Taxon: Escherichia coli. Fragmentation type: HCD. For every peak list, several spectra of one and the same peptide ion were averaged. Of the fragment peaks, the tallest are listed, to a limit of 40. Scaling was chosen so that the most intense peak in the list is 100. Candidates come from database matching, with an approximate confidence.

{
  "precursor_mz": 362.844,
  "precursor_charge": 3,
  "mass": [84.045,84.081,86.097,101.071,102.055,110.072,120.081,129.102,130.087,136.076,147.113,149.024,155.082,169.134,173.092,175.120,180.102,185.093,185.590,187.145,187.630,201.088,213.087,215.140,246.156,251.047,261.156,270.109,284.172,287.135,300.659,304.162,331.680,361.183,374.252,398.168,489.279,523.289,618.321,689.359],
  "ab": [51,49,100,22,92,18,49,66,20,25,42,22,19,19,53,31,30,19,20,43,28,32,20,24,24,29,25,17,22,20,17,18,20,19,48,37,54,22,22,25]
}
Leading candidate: PDGQAEDARK (high, 99%)
Theoretical neutral mass: 1085.5102 Da; Explained intensity: 48%; Species: Escherichia coli; Order not shown by the fragments: P1-D2, A8-R9
Fragment assignments:
84.05  immonium E-H2O
84.08  immonium K-NH3
101.07  immonium Q
102.06  immonium E
129.10  y1-H2O
130.09  y1-NH3
147.11  y1
185.09  a2
187.63  y3++
213.09  b2
270.11  b3
300.66  y5-H2O++
374.25  y3
398.17  b4
489.28  y4
618.32  y5
689.36  y6